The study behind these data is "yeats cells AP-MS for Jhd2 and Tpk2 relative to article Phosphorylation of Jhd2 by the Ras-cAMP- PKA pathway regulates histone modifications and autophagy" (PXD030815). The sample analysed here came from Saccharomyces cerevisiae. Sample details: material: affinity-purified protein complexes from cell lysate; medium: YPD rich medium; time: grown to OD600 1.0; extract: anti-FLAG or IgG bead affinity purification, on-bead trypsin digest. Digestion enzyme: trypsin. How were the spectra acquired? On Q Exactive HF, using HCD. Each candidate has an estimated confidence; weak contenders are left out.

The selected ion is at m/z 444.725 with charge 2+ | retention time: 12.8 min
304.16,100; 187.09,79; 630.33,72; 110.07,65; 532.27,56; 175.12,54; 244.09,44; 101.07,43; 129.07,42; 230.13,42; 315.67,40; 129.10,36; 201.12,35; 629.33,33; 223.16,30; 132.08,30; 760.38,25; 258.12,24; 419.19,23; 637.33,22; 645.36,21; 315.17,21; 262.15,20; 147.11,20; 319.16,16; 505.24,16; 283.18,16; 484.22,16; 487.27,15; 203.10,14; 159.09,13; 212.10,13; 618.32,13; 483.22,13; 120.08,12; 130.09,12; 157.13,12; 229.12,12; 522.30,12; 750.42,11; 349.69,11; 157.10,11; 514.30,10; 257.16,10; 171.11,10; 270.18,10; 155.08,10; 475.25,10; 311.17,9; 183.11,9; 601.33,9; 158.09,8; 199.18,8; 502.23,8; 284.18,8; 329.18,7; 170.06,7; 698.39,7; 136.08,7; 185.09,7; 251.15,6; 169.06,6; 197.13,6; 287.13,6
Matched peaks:
mz,ion
175.12,y1 +R
304.16,y2 +E
419.19,y3 +D
532.27,y4 +I
645.36,y5 +L
760.38,y6 +D
129.07,b2 +GA
244.09,b3 +D
158.09,y1-17
287.13,y2-17
258.12,y4-17(2+)
101.07,a2
Peptide: GADLIDER
Probability correct: 99%
Close rivals: none in contention
Intensity explained: 32%; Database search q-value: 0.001; Protein: Elongation factor 3A (YEF3, P16521); Residues: 369-376; Measured neutral mass: 887.435 Da; Specificity: one end was not made by the enzyme; Order taken from the database: G1-A2